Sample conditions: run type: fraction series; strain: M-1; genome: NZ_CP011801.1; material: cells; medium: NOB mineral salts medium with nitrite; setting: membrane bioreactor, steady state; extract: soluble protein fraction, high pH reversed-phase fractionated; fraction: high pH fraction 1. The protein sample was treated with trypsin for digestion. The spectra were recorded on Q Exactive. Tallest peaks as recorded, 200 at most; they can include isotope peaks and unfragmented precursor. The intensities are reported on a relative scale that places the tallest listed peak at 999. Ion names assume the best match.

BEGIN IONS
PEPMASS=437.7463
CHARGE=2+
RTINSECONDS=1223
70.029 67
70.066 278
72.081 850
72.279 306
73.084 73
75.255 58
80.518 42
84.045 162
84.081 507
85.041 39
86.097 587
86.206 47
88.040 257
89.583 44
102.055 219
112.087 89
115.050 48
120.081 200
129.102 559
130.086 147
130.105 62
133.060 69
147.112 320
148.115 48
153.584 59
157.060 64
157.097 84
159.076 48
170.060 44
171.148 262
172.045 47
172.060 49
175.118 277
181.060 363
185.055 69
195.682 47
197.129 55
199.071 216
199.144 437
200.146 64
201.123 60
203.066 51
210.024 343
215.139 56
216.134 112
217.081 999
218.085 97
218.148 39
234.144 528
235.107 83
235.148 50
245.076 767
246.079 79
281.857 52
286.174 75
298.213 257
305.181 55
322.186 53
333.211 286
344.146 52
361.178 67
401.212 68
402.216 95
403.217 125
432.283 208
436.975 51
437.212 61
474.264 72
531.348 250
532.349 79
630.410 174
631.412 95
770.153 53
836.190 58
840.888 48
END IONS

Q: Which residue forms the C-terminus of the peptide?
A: Lysine (K).

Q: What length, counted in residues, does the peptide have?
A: 8 amino acid residues.

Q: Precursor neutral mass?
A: The neutral mass is 873.478 Da, from (m/z − 1.00728) × 2.

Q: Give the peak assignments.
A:
a2: 217.081
imm. V: 72.081
b2: 245.076
y1-H2O: 129.102
y2: 234.144
imm. K-NH3: 84.081
int. VV: 199.144
y1: 147.112
y3: 333.211
int. VV-CO: 171.148
int. VVV: 298.213
a1: 88.040
y5: 531.348
imm. E: 102.055
y4: 432.283
y6: 630.410
imm. E-H2O: 84.045
y1-NH3: 130.086
y2-H2O: 216.134
a2+i: 218.085
y6+i: 631.412
b2+i: 246.079
y5+i: 532.349
int. VVS: 286.174
imm. V+i: 73.084
int. VV+i: 200.146
y1-H2O+i: 130.105
b3: 344.146
y2+i: 235.148
y1+i: 148.115

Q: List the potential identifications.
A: DEVVVVSK, very high

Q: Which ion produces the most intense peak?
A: You are looking at a2 at m/z 217.081, which corresponds to the first 2 residues (DE), charge 1+, minus CO.